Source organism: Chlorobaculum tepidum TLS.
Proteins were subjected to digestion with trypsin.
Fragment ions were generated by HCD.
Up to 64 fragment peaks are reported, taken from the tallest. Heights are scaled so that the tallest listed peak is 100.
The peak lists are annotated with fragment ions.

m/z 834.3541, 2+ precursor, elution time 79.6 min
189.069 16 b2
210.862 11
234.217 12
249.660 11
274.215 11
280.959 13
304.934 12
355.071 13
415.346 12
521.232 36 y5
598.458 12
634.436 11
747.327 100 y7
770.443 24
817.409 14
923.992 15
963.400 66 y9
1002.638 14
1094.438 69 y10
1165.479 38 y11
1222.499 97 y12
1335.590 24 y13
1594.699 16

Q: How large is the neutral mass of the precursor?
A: 1666.694 Da; that is (m/z − 1.00728) times 2.

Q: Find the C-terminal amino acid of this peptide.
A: The residue is arginine (R).

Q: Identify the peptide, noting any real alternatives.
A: GMGSLGAMSEPEGSSDR - secure

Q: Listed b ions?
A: b2.

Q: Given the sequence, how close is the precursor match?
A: Calculation gives m/z 834.3536, hence an error of +0.6 ppm.